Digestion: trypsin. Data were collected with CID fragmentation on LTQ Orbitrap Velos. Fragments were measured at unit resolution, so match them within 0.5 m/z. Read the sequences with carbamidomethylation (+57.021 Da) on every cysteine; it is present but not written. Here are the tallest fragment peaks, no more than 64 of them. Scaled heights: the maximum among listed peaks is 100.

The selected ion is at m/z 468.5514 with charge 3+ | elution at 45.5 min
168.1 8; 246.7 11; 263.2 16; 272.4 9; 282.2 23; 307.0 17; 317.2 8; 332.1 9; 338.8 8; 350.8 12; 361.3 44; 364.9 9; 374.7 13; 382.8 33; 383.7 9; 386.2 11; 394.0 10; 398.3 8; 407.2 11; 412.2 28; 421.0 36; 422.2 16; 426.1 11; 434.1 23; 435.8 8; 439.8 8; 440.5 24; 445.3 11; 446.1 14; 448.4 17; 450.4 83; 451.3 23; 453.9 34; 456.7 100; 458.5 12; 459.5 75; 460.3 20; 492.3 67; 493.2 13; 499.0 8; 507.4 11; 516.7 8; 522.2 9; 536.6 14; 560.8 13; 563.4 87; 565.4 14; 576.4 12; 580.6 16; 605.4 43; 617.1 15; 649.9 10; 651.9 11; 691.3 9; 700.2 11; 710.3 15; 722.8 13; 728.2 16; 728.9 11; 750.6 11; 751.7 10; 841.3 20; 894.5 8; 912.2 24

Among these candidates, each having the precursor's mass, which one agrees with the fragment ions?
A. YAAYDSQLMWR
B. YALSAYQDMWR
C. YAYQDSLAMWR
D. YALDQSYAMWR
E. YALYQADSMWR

Best fit: C

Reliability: secure
Peak labels: 338.8 [y5^2], 361.3 [y2], 364.9 [b6^2], 398.3 [b3], 421.0 [b7^2], 439.8 [y7^2], 456.7 [b8^2], 492.3 [y3], 493.2 [y3 isotope], 522.2 [b9^2], 563.4 [y4], 728.2 [b6], 841.3 [b7]